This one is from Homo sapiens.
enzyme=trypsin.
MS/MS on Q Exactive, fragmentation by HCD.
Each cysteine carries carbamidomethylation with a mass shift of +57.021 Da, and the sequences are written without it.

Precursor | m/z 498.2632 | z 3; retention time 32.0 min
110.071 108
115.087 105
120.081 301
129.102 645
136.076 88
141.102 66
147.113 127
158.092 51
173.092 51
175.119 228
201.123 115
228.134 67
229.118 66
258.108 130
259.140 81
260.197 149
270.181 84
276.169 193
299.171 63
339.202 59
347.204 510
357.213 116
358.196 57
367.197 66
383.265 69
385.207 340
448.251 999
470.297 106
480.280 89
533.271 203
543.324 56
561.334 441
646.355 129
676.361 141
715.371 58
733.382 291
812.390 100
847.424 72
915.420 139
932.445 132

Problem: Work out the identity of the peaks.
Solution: 120.081 -> immonium F | 158.092 -> y1-NH3 | 173.092 -> internal TA | 175.119 -> y1 | 201.123 -> internal DL-CO | 228.134 -> internal LN | 229.118 -> internal DL | 258.108 -> internal AAD | 259.140 -> b2-NH3 | 276.169 -> b2 | 347.204 -> b3 | 367.197 -> y7 2+ | 448.251 -> y4 | 533.271 -> b5 | 543.324 -> y5-H2O | 561.334 -> y5 | 646.355 -> b6 | 676.361 -> y6 | 715.371 -> y7-H2O | 733.382 -> y7 | 847.424 -> y8 | 915.420 -> b9-NH3 | 932.445 -> b9

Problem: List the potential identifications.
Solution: {"FKAADLNGDLTATR": 0.95}

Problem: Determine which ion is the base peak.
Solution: The annotation at m/z 448.251 is y4, which stands for the last 4 residues (TATR), charge 1+.